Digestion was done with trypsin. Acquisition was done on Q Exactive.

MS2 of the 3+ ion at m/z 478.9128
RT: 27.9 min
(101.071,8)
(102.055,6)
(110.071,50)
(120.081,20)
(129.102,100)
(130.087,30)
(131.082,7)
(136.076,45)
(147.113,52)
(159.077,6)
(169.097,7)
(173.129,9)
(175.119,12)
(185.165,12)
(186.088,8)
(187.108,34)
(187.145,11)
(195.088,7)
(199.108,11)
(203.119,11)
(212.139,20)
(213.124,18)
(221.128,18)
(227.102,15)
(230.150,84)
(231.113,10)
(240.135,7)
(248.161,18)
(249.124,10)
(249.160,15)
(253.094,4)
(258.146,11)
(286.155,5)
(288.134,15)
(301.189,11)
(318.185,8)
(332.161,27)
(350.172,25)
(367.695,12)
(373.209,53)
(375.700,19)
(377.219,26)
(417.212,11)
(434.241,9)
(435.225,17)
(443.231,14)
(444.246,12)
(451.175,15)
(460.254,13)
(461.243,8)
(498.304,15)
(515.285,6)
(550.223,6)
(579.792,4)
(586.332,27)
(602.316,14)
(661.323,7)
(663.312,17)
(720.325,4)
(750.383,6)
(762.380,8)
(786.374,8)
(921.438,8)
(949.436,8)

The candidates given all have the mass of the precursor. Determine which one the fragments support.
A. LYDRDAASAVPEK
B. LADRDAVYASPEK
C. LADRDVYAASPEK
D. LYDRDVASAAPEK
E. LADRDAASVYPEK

Option D: LYDRDVASAAPEK.

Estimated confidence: firm
Interpreted peaks: y(1) 147.113; y(3) 373.209; y(3)++ 187.108; y(4) 444.246; y(5) 515.285; y(5)++ 258.146; y(6) 602.316; y(11)++ 579.792; y(12)++ 661.323; b(5) 663.312; b(5)++ 332.161; b(6) 762.380; b(7)++ 417.212; y(1)-H2O 129.102; y(1)-NH3 130.087; y(9)-H2O++ 435.225; a(2) 249.160; internal AAP 240.135; internal YDRD 550.223; imm E 102.055; imm Y 136.076